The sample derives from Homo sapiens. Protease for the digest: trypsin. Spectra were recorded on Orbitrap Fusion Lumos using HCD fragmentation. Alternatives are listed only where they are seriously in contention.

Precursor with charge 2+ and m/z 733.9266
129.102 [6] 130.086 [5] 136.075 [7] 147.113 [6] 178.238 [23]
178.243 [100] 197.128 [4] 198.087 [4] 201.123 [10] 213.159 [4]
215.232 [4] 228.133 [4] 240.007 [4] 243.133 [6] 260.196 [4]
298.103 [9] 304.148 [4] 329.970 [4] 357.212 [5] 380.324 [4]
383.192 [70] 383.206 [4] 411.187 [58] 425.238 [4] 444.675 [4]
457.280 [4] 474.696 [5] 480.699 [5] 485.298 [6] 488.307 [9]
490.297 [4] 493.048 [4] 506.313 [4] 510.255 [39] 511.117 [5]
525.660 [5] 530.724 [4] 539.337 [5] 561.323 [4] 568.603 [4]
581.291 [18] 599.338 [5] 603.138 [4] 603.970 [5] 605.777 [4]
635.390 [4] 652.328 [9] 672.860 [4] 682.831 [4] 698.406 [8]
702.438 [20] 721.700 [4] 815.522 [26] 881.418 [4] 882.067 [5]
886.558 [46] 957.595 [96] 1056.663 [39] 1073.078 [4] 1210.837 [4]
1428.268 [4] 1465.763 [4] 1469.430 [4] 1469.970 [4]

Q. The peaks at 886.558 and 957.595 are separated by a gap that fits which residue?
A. The gap equals 71.037 and corresponds to alanine (A), which has a residue mass of 71.037.

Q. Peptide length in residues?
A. 14 residues long.

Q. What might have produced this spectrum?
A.
* (-17.03)-QADIVAALTLEVLK (secure)

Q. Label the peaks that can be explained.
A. {"y1": 147.113, "y2": 260.196, "y4": 488.307, "y6": 702.438, "y7": 815.522, "y8": 886.558, "y9": 957.595, "y10": 1056.663, "b3": 298.103, "b4": 411.187, "b5": 510.255, "b6": 581.291, "b7": 652.328, "y1-H2O": 129.102, "y1-NH3": 130.086, "a4": 383.192, "int(IV)": 213.159, "int(LE)": 243.133, "int(AALT)": 357.212}

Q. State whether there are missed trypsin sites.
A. None were missed.

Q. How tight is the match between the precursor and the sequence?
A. theoretical_mz=733.9269; error=-0.4 ppm.

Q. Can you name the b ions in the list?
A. b3, b4, b5, b6 and b7.

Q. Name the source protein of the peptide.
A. Histidine ammonia-lyase (HAL, P42357), residues 329 to 342.